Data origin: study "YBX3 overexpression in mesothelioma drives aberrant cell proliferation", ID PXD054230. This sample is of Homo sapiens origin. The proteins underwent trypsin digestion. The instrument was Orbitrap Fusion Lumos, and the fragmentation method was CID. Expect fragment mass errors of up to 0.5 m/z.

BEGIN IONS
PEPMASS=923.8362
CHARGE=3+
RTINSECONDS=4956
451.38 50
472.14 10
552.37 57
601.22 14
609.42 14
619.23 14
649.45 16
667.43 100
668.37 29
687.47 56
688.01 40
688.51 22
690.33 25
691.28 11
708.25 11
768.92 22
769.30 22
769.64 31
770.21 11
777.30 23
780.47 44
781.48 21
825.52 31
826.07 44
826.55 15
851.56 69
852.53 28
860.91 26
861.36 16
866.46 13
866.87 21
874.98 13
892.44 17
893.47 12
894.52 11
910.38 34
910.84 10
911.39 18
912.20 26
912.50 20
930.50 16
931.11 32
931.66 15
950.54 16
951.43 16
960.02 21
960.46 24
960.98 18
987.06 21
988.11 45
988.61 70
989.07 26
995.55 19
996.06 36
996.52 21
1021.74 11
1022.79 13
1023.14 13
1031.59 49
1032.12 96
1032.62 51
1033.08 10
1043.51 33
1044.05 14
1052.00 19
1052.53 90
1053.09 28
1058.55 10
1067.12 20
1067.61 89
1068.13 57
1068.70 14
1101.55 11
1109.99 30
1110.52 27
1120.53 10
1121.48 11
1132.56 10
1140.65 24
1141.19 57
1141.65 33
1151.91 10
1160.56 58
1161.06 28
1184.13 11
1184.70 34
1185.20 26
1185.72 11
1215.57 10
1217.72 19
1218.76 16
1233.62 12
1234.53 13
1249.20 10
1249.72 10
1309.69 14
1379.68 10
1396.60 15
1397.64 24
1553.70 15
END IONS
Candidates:
- TATESFASDPILYRPVAVALDTK[TMTpro] - almost certain
Calculated monoisotopic mass: 2768.4921 Da | Error: -1.9 ppm | Matched intensity: 43% | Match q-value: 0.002 | Protein: Pyruvate kinase PKM (PKM, P14618) | Taxon: Homo sapiens | Observed mass: 2768.487 Da | Residues whose order the peaks leave open: T1-E4, P10-I11, P15-V16
Ion assignments:
y1: 451.38
y2: 552.37
y3-H2O: 649.45
y3: 667.43
y3 isotope: 668.37
y10²⁺: 687.47
b7: 708.25
y11²⁺: 769.30
y4: 780.47
y4 isotope: 781.48
y12²⁺ or b15²⁺: 825.52
y5: 851.56
y5 isotope: 852.53
b16²⁺: 874.98
b9: 910.38
y14²⁺: 930.50
y6: 950.54
b18²⁺: 960.02
y15²⁺: 988.11
b19²⁺: 995.55
y7: 1021.74
y16²⁺: 1031.59
b20²⁺: 1052.53
y17²⁺: 1067.61
b21²⁺: 1109.99
b11: 1120.53
y18²⁺: 1140.65
b22²⁺: 1160.56
y19²⁺: 1184.13
b12-H2O: 1215.57
y9: 1217.72
y9 isotope: 1218.76
b12: 1233.62
b13: 1396.60